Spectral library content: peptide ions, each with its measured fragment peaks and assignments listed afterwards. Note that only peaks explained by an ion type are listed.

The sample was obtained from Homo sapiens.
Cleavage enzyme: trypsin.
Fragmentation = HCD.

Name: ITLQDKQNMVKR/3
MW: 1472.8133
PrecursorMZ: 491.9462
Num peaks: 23
101.0713 19 imm. Q
104.0534 21 imm. M
175.1191 38 y1
187.1442 90 a2
197.1282 21 b2-H2O
215.1392 48 b2
402.2818 15 y3
420.5681 17 y10(3+)
452.2634 17 y7(2+)
454.2491 12 y11(3+)
509.7786 22 y8(2+)
564.7987 26 y9-H2O(2+)
565.2953 54 y9-NH3(2+)
573.8056 40 y9(2+)
621.8377 13 y10-NH3(2+)
630.3481 100 y10(2+)
647.3643 20 y5
650.3625 17 b11(2+)
672.3534 20 y11-NH3(2+)
680.8724 98 y11(2+)
775.4280 26 y6
903.5166 16 y7
1018.5480 21 y8
Est. probability: 99%

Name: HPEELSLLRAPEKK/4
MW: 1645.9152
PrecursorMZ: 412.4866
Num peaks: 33
102.0554 20 imm. E
110.0716 31 imm. H
129.1024 84 y1-H2O
130.0865 30 y1-NH3
147.1128 45 y1
173.1286 38 int LS-CO
201.1232 17 int LS
227.1031 17 int PE
235.1190 57 b2
275.2076 30 y2
318.8734 3 y8(3+)
346.1508 56 b3-H2O
355.1967 6 int PEK
356.1457 15 int PEE
364.1610 26 b3
407.9795 3 parent-H2O(4+)
421.2664 64 y7(2+)
438.2798 3 int LRAP
465.2107 11 a4
475.1930 32 b4-H2O
477.8080 44 y8(2+)
493.2044 100 b4
501.3002 3 y4
512.3179 8 y9-H2O(2+)
512.8184 9 y9-H2O(2+) M+1
521.3248 98 y9(2+)
577.8660 7 y10(2+)
578.2897 8 a5
588.2782 11 b5-H2O
606.2860 25 b5
693.3202 6 b6
728.4465 3 y6
841.5272 3 y7
Est. probability: 99%